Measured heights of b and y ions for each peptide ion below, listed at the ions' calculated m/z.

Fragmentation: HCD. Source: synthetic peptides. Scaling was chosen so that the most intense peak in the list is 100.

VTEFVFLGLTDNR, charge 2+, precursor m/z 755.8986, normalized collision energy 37
pic 175.119 / 13 "y1"
pic 201.123 / 17 "b2"
pic 289.162 / 80 "y2"
pic 330.166 / 17 "b3"
pic 404.189 / 7 "y3"
pic 477.234 / 17 "b4"
pic 505.237 / 14 "y4"
pic 576.303 / 3 "b5"
pic 618.321 / 11 "y5"
pic 675.342 / 83 "y6"
pic 788.426 / 46 "y7"
pic 935.495 / 100 "y8"
pic 1034.563 / 40 "y9"
pic 1181.631 / 26 "y10"
pic 1310.674 / 14 "y11"
pic 1411.722 / 4 "y12"

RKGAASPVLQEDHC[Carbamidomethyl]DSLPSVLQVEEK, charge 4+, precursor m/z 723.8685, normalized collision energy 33
pic 147.113 / 10 "y1"
pic 276.155 / 16 "y2"
pic 285.203 / 2 "b2"
pic 286.169 / 2 "b6 2+"
pic 334.696 / 23 "b7 2+"
pic 342.225 / 3 "b3"
pic 384.230 / 21 "b8 2+"
pic 405.198 / 15 "y3"
pic 440.772 / 13 "b9 2+"
pic 484.299 / 5 "b5"
pic 504.266 / 31 "y4"
pic 504.801 / 5 "b10 2+"
pic 514.785 / 100 "y9 2+"
pic 555.599 / 5 "b15 3+"
pic 569.322 / 3 "b11 2+"
pic 571.327 / 22 "y10 2+"
pic 571.331 / 22 "b6"
pic 584.609 / 5 "b16 3+"
pic 626.836 / 2 "b12 2+"
pic 632.325 / 30 "y5"
pic 695.365 / 14 "b13 2+"
pic 745.409 / 57 "y6"
pic 767.452 / 23 "b8"
pic 775.381 / 13 "b14 2+"
pic 832.894 / 42 "b15 2+"
pic 844.477 / 32 "y7"
pic 876.410 / 94 "b16 2+"
pic 880.536 / 10 "b9"
pic 931.509 / 47 "y8"
pic 932.952 / 73 "b17 2+"
pic 1006.965 / 4 "y17 2+"
pic 1008.595 / 3 "b10"
pic 1024.995 / 5 "b19 2+"
pic 1028.562 / 82 "y9"
pic 1063.507 / 3 "y18 2+"
pic 1074.529 / 5 "b20 2+"
pic 1137.637 / 4 "b11"
pic 1252.664 / 11 "b12"

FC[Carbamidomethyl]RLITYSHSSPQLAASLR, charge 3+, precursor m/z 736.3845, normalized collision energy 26
pic 175.119 / 16 "y1"
pic 428.256 / 13 "y8 2+"
pic 446.272 / 7 "y4"
pic 517.309 / 13 "y5"
pic 583.817 / 18 "y11 2+"
pic 589.792 / 29 "b9 2+"
pic 627.333 / 14 "y12 2+"
pic 630.393 / 8 "y6"
pic 633.308 / 59 "b10 2+"
pic 676.824 / 57 "b11 2+"
pic 690.376 / 7 "b5"
pic 758.452 / 10 "y7"
pic 759.389 / 8 "y14 2+"
pic 789.380 / 13 "b13 2+"
pic 791.423 / 6 "b6"
pic 845.922 / 10 "b14 2+"
pic 855.505 / 100 "y8"
pic 881.441 / 12 "b15 2+"
pic 942.537 / 46 "y9"
pic 954.487 / 18 "b7"
pic 960.475 / 9 "b17 2+"
pic 1029.569 / 60 "y10"
pic 1041.519 / 31 "b8"
pic 1352.642 / 12 "b11"

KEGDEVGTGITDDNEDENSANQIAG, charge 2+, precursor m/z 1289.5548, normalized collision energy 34
pic 147.076 / 11 "y2"
pic 258.145 / 12 "b2"
pic 260.160 / 7 "y3"
pic 315.166 / 10 "b3"
pic 430.193 / 28 "b4"
pic 559.236 / 29 "b5"
pic 658.304 / 100 "b6"
pic 659.294 / 7 "b13 2+"
pic 715.326 / 17 "b7"
pic 816.373 / 40 "b8"
pic 838.350 / 9 "b16 2+"
pic 873.395 / 16 "b9"
pic 986.479 / 76 "b10"
pic 1003.409 / 9 "b19 2+"
pic 1087.527 / 21 "b11"
pic 1202.554 / 14 "b12"
pic 1317.580 / 8 "b13"